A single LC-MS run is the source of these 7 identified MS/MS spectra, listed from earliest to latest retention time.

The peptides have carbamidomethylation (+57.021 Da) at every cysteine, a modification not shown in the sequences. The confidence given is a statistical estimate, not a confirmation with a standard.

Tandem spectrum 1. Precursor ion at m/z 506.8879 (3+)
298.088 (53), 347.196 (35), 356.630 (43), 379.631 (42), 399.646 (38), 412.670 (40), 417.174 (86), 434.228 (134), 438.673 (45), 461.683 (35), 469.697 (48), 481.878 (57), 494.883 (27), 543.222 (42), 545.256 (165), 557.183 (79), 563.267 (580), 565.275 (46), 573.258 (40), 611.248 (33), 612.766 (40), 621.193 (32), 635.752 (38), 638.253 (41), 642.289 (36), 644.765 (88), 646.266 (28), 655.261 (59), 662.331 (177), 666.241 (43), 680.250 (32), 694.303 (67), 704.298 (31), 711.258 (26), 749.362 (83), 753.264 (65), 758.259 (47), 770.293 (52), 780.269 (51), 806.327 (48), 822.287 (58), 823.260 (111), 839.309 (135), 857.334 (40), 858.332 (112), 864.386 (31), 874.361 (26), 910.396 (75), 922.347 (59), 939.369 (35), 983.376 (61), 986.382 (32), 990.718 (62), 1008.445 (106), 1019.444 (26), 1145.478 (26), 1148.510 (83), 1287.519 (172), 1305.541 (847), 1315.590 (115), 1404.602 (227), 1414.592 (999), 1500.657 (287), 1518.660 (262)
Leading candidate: NVCHGSDSVESAEK (confidence 99%)
Peak assignments: 347.20 y3, 434.23 y4, 469.70 b9-H2O++, 543.22 b10++, 545.26 y5-H2O, 563.27 y5, 573.26 y11++, 644.77 y12-NH3++, 655.26 b6, 662.33 y6, 694.30 y13-NH3++, 749.36 y7, 753.26 b7-NH3, 770.29 b7, 839.31 b8-H2O, 857.33 b8, 864.39 y8, 939.37 b9-NH3, 1008.45 y10, 1287.52 y12-H2O, 1305.54 y12, 1404.60 y13, 1518.66 precursor

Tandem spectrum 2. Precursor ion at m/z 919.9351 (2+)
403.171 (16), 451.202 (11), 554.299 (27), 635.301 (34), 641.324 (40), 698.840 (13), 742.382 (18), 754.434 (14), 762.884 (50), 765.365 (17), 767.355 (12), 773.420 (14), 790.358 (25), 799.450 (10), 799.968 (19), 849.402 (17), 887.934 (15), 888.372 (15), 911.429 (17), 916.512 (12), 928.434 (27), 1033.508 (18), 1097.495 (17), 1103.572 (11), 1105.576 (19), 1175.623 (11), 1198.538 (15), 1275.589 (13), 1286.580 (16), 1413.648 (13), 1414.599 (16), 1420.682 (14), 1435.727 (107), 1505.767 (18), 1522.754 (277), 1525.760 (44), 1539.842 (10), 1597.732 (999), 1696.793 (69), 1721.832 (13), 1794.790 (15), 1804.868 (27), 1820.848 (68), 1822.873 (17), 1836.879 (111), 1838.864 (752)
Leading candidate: AAVPSGASTGEFEALEM(ox)R (confidence 99%)
Peak assignments: 451.20 y3, 554.30 b7, 641.32 b8, 742.38 b9, 790.36 y15-H2O++, 887.93 precursor-CH4SO++, 911.43 y7, 928.43 b11, 1097.50 y9, 1198.54 y10, 1275.59 b14, 1413.65 y13, 1597.73 y15, 1696.79 y16, 1838.86 precursor

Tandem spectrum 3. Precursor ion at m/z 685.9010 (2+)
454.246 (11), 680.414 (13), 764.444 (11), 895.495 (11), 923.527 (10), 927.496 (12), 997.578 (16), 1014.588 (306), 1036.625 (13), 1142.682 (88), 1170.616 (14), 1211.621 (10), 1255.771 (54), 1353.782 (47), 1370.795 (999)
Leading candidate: DLKPENLLLTSK (confidence 90%)
Peak assignments: 923.53 b8, 1014.59 y9, 1142.68 y10, 1255.77 y11, 1370.80 precursor

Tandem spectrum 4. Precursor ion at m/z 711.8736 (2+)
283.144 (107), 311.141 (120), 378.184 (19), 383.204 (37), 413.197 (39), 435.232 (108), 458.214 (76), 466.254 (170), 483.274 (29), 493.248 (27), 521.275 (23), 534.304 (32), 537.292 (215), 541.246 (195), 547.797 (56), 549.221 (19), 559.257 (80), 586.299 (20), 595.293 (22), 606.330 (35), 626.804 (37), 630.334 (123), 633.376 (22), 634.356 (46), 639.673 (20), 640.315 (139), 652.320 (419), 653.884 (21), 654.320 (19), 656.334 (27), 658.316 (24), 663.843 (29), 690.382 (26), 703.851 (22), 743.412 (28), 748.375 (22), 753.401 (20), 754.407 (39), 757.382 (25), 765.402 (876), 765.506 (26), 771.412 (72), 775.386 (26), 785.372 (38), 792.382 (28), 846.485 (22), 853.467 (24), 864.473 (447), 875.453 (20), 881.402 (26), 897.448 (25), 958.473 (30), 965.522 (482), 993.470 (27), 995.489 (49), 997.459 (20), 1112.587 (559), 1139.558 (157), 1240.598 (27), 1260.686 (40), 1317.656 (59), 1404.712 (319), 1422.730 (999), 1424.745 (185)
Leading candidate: YFFTVIDAPGHR (confidence 90%)
Peak assignments: 283.14 a2, 311.14 b2, 383.20 y7++, 458.21 b3, 466.25 y4, 537.29 y5, 541.25 b4-H2O, 547.80 y10-H2O++, 559.26 b4, 630.33 y11++, 640.32 b5-H2O, 652.32 y6, 743.41 a6, 748.38 y7-NH3, 753.40 b6-H2O, 765.40 y7, 771.41 b6, 864.47 y8, 965.52 y9, 1112.59 y10, 1422.73 precursor

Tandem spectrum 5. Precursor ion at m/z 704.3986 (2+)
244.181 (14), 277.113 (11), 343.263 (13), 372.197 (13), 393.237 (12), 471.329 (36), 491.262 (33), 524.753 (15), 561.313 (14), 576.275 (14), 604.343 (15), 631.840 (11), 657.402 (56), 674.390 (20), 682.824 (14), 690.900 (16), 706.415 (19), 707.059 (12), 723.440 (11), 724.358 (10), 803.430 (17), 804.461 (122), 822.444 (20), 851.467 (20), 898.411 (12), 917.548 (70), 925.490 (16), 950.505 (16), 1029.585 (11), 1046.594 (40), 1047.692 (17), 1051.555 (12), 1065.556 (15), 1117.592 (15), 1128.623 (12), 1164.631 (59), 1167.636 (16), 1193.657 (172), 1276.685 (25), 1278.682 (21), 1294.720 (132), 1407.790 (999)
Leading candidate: ITFELFADKVPK (confidence 99%)
Peak assignments: 471.33 y4, 604.34 b5, 657.40 y6, 804.46 y7, 822.44 b7, 917.55 y8, 1046.59 y9, 1065.56 b9, 1164.63 b10, 1193.66 y10, 1276.69 y11-H2O, 1294.72 y11, 1407.79 precursor

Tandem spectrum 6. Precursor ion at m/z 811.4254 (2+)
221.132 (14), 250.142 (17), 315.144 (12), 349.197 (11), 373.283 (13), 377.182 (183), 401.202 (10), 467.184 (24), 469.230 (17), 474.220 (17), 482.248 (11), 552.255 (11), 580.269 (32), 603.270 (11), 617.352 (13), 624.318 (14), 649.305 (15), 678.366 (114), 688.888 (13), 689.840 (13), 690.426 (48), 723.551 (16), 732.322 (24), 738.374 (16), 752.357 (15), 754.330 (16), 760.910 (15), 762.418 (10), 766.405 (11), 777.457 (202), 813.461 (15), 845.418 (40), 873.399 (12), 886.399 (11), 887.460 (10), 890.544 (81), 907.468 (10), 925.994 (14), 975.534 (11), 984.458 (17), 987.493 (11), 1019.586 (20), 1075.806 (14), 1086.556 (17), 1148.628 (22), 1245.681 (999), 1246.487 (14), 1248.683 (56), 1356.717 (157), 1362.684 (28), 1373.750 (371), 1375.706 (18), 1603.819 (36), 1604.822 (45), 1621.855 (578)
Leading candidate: TFQPEEISSMVLIK (confidence 99%)
Peak assignments: 221.13 a2, 373.28 y3, 377.18 b3, 469.23 int PEEI, 678.37 y12-H2O++, 690.43 y6, 732.32 b6, 760.91 y13++, 777.46 y7, 890.54 y8, 1019.59 y9, 1148.63 y10, 1245.68 y11, 1356.72 y12-NH3, 1373.75 y12, 1621.86 precursor

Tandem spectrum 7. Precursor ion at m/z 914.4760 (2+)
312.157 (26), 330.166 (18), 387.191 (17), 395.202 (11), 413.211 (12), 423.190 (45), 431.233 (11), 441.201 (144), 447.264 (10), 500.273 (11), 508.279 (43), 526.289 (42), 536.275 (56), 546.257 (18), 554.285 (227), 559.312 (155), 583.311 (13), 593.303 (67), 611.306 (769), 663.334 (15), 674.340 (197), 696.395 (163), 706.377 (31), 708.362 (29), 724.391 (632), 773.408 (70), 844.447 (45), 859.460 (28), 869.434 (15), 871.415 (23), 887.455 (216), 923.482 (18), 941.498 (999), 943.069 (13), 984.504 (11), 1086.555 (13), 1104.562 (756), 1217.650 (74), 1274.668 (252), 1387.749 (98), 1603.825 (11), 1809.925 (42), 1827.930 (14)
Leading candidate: (pyro)-QISELGIYPAVDPLDSK (confidence 99%)
Peak assignments: 312.16 b3, 330.17 int ISE, 387.19 int SELG, 423.19 b4-H2O, 431.23 int GIYP, 441.20 b4, 447.26 int LGIY, 526.29 a5, 536.28 b5-H2O, 554.29 b5, 559.31 y5, 583.31 a6, 611.31 b6, 674.34 y6, 696.40 a7, 706.38 b7-H2O, 724.39 b7, 773.41 y7, 844.45 y8, 859.46 a8, 887.46 b8, 923.48 y9-H2O, 941.50 y9, 984.50 b9, 1086.56 y10-H2O, 1104.56 y10, 1217.65 y11, 1274.67 y12, 1387.75 y13, 1603.83 y15

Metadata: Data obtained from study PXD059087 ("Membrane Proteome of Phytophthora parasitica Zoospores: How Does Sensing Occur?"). The sample is from Phytophthora nicotianae. Experimental condition: material: zoospore flagella membrane fraction; time: zoospore stage; medium: V8 liquid medium, then 2% water agar for 7 days, zoospores released in water; extract: membrane-enriched (Mem-PER), SDS-PAGE gel band in-gel tryptic digest. Digested with trypsin. MS/MS acquired on timsTOF Pro.